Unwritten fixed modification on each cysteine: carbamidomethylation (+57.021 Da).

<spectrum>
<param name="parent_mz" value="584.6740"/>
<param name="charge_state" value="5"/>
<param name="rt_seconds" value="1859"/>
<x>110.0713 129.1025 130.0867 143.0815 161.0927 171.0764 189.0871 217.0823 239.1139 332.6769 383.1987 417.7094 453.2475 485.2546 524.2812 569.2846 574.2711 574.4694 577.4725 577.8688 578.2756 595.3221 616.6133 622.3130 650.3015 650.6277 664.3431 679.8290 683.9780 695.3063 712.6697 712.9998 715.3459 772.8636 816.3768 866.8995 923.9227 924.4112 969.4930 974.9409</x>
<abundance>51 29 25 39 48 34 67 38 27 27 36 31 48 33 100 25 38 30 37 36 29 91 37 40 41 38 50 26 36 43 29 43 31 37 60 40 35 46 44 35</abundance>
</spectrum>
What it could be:
1. HTTIAASTSTTDTSDAN[Deamidated]HHPTTEHEKK | probable
Chemical formula: C119H187N37O49; Cleavages seen: 14 of 26; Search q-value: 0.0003; Neutral mass: 2918.334 Da; Order not fixed by the main ion series: H1-T2, T3-I4, S7-S9, P20-K27
Ion assignments: y8 at 969.4930 | y8++ at 485.2546 | y10++ +HH at 622.3130 | y11++ +N[Deamidated] at 679.8290 | y12++ +A at 715.3459 | y13++ +D at 772.8636 | y14++ +S at 816.3768 | y15++ +T at 866.8995 | y15+++ at 578.2756 | y16++ +D at 924.4112 | y16+++ at 616.6133 | y17++ +T at 974.9409 | y17+++ at 650.3015 | y18+++ +T at 683.9780 | b2 +HT at 239.1139 | b4 +TI at 453.2475 | b5 +A at 524.2812 | b6 +A at 595.3221 | y1-H2O at 129.1025 | y1-NH3 at 130.0867 | b7-H2O at 664.3431 | b7-H2O++ at 332.6769 | b8-H2O++ at 383.1987 | int(AA) at 143.0815 | int(ST-CO) at 161.0927 | int(ST-H2O) at 171.0764 | int(ST) at 189.0871 | int(TD) at 217.0823 | int(PTTEHE) at 695.3063 | imm H at 110.0713

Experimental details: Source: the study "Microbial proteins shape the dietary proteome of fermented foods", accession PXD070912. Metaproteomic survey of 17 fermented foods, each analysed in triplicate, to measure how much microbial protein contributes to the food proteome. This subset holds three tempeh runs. Experimental condition: material: tempeh; extract: SDS lysate, S-Trap tryptic peptides. Proteolysis was carried out with trypsin. These are HCD spectra acquired on Orbitrap Exploris 480.